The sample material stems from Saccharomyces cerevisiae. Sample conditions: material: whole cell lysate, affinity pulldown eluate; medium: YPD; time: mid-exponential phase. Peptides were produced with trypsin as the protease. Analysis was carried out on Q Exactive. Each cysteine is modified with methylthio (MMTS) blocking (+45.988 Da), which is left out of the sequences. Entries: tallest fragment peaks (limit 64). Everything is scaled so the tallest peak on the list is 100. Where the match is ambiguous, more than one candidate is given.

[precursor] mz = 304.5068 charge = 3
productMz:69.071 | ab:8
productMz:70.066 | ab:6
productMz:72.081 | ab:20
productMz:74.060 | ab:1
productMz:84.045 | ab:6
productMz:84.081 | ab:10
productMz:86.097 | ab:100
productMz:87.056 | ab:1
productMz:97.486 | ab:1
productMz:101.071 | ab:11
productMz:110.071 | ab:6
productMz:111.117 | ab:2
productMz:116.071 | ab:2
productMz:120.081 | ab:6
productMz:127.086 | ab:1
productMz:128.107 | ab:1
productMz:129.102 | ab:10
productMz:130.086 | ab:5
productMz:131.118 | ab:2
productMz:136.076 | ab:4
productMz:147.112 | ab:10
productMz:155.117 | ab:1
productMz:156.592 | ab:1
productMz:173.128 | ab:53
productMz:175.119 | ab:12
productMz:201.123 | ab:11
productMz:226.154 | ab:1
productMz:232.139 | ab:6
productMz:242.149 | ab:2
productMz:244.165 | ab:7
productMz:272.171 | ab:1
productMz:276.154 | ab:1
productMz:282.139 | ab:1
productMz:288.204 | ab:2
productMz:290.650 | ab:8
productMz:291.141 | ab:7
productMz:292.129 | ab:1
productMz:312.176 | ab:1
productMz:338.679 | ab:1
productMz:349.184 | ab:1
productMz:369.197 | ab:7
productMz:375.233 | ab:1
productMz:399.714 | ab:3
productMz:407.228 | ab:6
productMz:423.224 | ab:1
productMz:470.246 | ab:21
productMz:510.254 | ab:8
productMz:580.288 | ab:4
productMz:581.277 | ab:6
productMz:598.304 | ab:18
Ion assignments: immonium T 74.06, immonium Q-NH3 84.05, immonium L/I 86.10, immonium Q 101.07, immonium H 110.07, a2+ 173.13, y1+ 175.12, b2+ 201.12, y2+ 232.14, int(LQ) 242.15, y5-H2O++ 290.65, y5-NH3++ 291.14, y3+ 369.20, y7++ 399.71, y4+ 470.25, y5-H2O+ 580.29, y5-NH3+ 581.28, y5+ 598.30
Proposed sequence: ISLQTHGR
Confidence: 0.99
Modified residues: none
Precursor mass error: +0.1 ppm
Backbone bonds with an ion: 7 of 7
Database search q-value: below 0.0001
Protein match: Protein kinase C-like 1 (PKC1, P24583)
Position in protein: 622-629
Organism: Saccharomyces cerevisiae
Stretches of unproven order: none